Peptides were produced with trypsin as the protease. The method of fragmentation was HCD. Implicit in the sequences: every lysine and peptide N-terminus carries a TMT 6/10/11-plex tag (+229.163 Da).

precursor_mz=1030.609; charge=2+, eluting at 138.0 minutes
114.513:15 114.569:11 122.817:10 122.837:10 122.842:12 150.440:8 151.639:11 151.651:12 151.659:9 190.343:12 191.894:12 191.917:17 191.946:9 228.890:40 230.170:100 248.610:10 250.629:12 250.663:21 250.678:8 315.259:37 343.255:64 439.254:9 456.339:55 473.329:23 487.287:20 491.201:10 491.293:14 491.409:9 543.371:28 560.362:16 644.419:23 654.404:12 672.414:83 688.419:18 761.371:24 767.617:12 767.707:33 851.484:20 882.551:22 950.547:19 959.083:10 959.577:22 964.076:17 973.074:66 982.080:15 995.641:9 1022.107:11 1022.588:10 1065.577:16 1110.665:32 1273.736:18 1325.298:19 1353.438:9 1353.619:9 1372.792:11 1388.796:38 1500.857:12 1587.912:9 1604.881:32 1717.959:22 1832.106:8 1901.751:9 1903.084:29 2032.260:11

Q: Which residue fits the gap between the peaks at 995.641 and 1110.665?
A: A gap of 115.024 fits aspartate (D), residue mass 115.027.

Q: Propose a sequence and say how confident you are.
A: IISQ[Deamidated]PIIDVYQSKP - 99%

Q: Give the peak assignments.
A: [(230.170, "tag ion"), (315.259, "a1+"), (343.255, "b1+"), (439.254, "internal PIID"), (456.339, "b2+"), (473.329, "y2+"), (543.371, "b3+"), (560.362, "y3+"), (644.419, "a4+"), (654.404, "b4-H2O+"), (672.414, "b4+"), (688.419, "y4+"), (851.484, "y5+"), (882.551, "b6+"), (950.547, "y6+"), (964.076, "b13-H2O++"), (973.074, "b13++"), (995.641, "b7+"), (1065.577, "y7+"), (1110.665, "b8+"), (1273.736, "y9-H2O+"), (1372.792, "b10+"), (1388.796, "y10+"), (1500.857, "b11+"), (1604.881, "y12+"), (1717.959, "y13+")]

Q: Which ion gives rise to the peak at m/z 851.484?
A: m/z 851.484, ion y5+, the last 5 residues (YQSKP), charge 1+.

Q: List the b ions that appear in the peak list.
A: b1, b2, b3, b4, b6, b7, b8, b10, b11 and b13.